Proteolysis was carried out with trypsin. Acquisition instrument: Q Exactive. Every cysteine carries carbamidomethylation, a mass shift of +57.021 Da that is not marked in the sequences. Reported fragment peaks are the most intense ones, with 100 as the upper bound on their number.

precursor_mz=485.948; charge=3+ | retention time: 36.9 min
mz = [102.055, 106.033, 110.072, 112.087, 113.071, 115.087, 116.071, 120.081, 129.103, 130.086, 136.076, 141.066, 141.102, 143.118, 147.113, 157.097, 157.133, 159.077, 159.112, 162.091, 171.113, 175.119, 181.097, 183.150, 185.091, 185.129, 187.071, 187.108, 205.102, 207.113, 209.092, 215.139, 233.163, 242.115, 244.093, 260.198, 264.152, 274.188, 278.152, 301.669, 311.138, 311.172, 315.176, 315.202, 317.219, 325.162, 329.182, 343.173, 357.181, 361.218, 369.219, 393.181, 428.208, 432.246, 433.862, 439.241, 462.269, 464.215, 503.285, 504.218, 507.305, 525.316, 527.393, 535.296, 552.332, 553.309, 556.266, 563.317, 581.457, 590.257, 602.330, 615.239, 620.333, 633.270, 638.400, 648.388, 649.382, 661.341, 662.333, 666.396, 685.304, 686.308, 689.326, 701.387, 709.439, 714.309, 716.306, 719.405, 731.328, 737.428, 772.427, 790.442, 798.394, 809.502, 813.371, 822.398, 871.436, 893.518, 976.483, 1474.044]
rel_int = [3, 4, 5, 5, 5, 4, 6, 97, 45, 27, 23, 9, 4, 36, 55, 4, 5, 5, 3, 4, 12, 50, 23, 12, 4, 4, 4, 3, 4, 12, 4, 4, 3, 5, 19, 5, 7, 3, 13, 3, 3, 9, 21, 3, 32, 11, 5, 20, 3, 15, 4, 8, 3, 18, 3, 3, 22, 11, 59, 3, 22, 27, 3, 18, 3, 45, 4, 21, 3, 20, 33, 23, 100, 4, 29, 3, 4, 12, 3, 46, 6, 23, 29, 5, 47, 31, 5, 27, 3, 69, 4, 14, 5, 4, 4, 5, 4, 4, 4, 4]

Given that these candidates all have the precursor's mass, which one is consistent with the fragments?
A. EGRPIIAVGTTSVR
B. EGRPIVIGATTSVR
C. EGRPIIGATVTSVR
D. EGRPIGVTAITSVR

A fits best.

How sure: almost certain
Annotated peaks:
a1: 102.055
imm R-NH3: 112.087
a2: 159.077
y1: 175.119
b2: 187.071
y2: 274.188
y6-H2O++: 301.669
a3: 315.176
b3-H2O: 325.162
internal-AVGT: 329.182
b3: 343.173
y3: 361.218
b7++: 369.219
y4: 462.269
a5: 525.316
b5-H2O: 535.296
b5: 553.309
y5: 563.317
y6-H2O: 602.330
y6: 620.333
a6: 638.400
b6-H2O: 648.388
b6: 666.396
y7-H2O: 701.387
a7: 709.439
y7: 719.405
b7: 737.428
y8-H2O: 772.427
y8: 790.442
b9: 893.518